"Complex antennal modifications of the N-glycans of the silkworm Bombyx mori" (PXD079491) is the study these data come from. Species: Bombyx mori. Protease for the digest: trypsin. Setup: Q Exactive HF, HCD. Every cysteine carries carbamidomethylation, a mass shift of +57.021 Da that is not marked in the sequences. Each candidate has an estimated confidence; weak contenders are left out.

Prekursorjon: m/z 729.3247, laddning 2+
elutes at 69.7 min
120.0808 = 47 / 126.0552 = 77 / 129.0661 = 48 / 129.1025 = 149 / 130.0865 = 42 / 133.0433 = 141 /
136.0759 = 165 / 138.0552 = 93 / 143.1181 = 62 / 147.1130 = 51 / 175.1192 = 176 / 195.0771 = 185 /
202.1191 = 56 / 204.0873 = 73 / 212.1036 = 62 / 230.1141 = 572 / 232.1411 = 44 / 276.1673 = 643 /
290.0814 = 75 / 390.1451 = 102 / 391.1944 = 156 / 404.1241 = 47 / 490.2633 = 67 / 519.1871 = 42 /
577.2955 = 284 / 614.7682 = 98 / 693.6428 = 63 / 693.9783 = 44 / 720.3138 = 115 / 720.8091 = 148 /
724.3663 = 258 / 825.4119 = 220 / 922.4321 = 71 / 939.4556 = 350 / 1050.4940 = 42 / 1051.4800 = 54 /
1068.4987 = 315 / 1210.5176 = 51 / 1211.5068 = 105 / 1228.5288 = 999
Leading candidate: TQCENTFSVDTR (prob. 99%)
Mods: only the fixed ones | Calculated monoisotopic mass: 1456.6253 Da | Bond coverage: 10 of 11 | Order not shown by the fragments: T1-Q2
Peak identities: 1228.5288 y10 | 276.1673 y2 | 230.1141 b2 | 939.4556 y8 | 1068.4987 y9 | 577.2955 y5 | 724.3663 y6 | 825.4119 y7 | 175.1192 y1 | 391.1944 y3 | 720.8091 p-NH3++ | 133.0433 imm. C(cam) | 720.3138 p-H2O++ | 1211.5068 y10-NH3 | 390.1451 b3 | 614.7682 y10++ | 290.0814 CE internal | 922.4321 y8-NH3 | 490.2633 y4 | 212.1036 b2-H2O | 202.1191 a2 | 1051.4800 y9-NH3 | 1210.5176 y10-H2O | 120.0808 imm. F | 404.1241 CEN internal | 519.1871 b4 | 1050.4940 y9-H2O